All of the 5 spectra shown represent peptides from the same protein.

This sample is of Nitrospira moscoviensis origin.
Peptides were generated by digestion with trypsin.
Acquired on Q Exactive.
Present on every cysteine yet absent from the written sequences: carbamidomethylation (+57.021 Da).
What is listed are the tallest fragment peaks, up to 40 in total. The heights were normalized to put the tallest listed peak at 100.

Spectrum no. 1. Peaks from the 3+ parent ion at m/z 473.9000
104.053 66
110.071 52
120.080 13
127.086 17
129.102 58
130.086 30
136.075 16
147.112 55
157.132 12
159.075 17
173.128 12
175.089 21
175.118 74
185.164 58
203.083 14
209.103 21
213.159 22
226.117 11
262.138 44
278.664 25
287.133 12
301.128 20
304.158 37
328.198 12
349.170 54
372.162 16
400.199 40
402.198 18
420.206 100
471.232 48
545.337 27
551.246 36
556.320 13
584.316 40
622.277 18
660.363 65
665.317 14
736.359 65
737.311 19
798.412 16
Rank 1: VYHALVDAMASDK
Estimated confidence: 0.99
What each peak is:
420.206	y4
104.053	imm M
129.102	y1-H2O
185.164	int. LV-CO
147.112	y1
349.170	y3
110.071	imm H
471.232	b4
262.138	y2
400.199	b3
584.316	b5
551.246	y5
130.086	y1-NH3
213.159	int. LV
175.089	y3^2+
209.103	int. HA
301.128	int. YH
737.311	y7
402.198	y4-H2O
622.277	y6
159.075	int. AS
136.075	imm Y
372.162	int. YHA
798.412	b7
203.083	int. AM
556.320	a5

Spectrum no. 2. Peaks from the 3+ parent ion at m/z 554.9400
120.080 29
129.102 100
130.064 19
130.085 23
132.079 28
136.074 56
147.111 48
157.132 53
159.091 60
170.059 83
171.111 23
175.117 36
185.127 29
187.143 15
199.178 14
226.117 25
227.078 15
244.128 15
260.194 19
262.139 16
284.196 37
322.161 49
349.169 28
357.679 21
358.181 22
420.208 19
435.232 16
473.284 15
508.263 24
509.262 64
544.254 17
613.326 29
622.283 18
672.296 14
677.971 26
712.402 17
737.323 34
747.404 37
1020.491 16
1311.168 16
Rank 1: DKVYHALVDAMASDK
Estimated confidence: 0.99
What each peak is:
129.102	y1-H2O
136.074	imm Y
322.161	b5^2+
147.111	y1
284.196	int. ALV
349.169	y3
226.117	b2-H2O
130.085	y1-NH3
357.679	b6^2+
420.208	y4
622.283	y6
1020.491	y10
262.139	y2
244.128	b2

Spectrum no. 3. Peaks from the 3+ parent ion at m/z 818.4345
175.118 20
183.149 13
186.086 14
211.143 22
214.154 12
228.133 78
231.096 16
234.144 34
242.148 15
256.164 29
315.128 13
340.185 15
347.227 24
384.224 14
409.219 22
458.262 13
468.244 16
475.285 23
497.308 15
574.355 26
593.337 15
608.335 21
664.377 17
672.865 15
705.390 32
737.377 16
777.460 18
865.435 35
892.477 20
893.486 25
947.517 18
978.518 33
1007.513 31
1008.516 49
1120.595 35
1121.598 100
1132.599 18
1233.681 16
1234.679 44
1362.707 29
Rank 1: [Gln->pyro-Glu]-QSAKPIEQLLTEGQELMVQISK
Estimated confidence: 0.99
What each peak is:
865.435	b8
234.144	y2
978.518	b9
705.390	y6
574.355	y5
347.227	y3
475.285	y4
608.335	b6
947.517	y8
1132.599	y10
468.244	int. PIEQ
737.377	b7
340.185	int. PIE
384.224	int. SAKP
458.262	y4-NH3
315.128	int. EGQ

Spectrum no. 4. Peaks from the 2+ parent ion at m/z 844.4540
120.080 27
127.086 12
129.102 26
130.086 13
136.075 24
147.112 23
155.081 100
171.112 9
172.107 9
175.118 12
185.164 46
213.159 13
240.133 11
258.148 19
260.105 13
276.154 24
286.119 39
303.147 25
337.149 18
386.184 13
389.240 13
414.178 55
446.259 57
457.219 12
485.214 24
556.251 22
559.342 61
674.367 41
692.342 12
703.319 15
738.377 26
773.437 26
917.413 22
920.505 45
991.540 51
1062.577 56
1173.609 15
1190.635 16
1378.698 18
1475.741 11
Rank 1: VLPGMQAAFVDIGLEK
Estimated confidence: 0.99
What each peak is:
155.081	int. PG
559.342	y5
446.259	y4
1062.577	y10
414.178	int. PGMQ
991.540	y9
185.164	a2
920.505	y8
674.367	y6
286.119	int. PGM
120.080	imm F
773.437	y7
738.377	y14^2+
129.102	y1-H2O
276.154	y2
485.214	int. PGMQA
147.112	y1
556.251	int. PGMQAA
1378.698	y13
1190.635	y11
1173.609	y11-NH3
130.086	y1-NH3
389.240	y3
260.105	int. MQ
213.159	b2
127.086	int. PG-CO
1475.741	y14
171.112	int. IG

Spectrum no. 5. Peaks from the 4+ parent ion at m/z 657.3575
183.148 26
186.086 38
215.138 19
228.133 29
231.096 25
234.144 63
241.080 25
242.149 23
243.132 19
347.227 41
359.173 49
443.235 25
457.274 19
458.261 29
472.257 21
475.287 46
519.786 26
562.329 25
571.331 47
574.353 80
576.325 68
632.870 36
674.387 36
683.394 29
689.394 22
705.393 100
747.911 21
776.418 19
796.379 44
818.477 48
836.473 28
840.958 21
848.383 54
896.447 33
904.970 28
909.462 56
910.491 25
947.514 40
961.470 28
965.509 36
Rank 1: RQSAKPIEQLLTEGQELMVQISK
Estimated confidence: 0.99
What each peak is:
705.393	y6
574.353	y5
576.325	b10^2+
234.144	y2
359.173	int. MVQ
818.477	y7
571.331	b5
475.287	y4
347.227	y3
947.514	y8
186.086	int. GQ
674.387	b12-H2O^2+
632.870	b11^2+
458.261	y4-NH3
228.133	int. VQ
683.394	b12^2+
904.970	b16^2+
519.786	b9^2+
231.096	int. TE
443.235	b4
242.149	int. QL
747.911	b13^2+
472.257	int. LMVQ
457.274	y4-H2O
776.418	b14^2+
215.138	int. LT
243.132	int. IE

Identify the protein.
Ribonuclease G (rng, A0A0K2G8M1).

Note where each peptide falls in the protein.
VLPGMQAAFVDIGLEK (49-64), RQSAKPIEQLLTEGQELMVQISK (100-122), QSAKPIEQLLTEGQELMVQISK (101-122), DKVYHALVDAMASDK (371-385), VYHALVDAMASDK (373-385).

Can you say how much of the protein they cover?
The covered part amounts to 54 of 502 residues (11%).